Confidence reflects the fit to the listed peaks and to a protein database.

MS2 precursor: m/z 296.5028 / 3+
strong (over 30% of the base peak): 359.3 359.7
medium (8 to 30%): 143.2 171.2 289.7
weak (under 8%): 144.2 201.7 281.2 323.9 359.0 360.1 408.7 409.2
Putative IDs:
  AVADEVKR - 0.99
Mods: none; Share of listed intensity explained: 66%; Cleavages seen: 2 of 7; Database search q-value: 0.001; Observed mass: 886.487 Da; Order not fixed by the main ion series: A3-R8
Peak assignments: 359.3 -> y6 2+; 143.2 -> a2; 171.2 -> b2; 408.7 -> y7 2+

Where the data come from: Species in the dataset: Bifidobacterium longum subsp. infantis and Bifidobacterium longum subsp. infantis ATCC 15697 = JCM 1222 = DSM 20088. Peptides were produced with trypsin as the protease. Acquisition instrument: Orbitrap Fusion. The fragment scans are low resolution (about ±0.5 m/z).